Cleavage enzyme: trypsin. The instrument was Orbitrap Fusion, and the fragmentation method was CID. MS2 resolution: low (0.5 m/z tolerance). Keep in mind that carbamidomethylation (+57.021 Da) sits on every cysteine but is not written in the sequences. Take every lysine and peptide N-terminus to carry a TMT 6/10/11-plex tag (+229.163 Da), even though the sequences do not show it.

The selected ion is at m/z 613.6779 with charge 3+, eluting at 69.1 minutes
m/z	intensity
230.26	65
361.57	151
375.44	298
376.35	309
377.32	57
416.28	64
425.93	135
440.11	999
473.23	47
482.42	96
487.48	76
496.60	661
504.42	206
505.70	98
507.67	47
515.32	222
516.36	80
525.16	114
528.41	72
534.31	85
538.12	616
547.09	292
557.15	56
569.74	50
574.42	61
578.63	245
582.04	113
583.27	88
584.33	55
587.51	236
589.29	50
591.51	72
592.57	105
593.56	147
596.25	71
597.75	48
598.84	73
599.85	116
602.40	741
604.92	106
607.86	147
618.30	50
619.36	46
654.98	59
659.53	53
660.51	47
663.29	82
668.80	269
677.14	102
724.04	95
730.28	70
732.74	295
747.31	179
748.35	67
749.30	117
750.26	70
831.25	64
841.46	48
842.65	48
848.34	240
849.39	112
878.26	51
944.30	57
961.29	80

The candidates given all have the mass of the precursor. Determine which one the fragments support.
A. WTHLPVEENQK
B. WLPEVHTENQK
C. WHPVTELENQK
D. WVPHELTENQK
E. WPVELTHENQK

(D)
A count of matched b and y ions gives 10 for A, 10 for B, 11 for C, 17 for D and 8 for E.

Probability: 99%
Fragment assignments: 376.35 -> y1, 504.42 -> y2, 618.30 -> y3, 747.31 -> y4, 848.34 -> y5, 663.29 -> y9++, 416.28 -> b1, 515.32 -> b2, 749.30 -> b4, 375.44 -> b4++, 440.11 -> b5++, 496.60 -> b6++, 547.09 -> b7++, 668.80 -> b9++, 732.74 -> b10++, 602.40 -> b8-H2O++, 607.86 -> precursor-H2O+++, 377.32 -> y1 iso1, 516.36 -> b2 iso1, 748.35 -> y4 iso1, 750.26 -> b4 iso1, 849.39 -> y5 iso1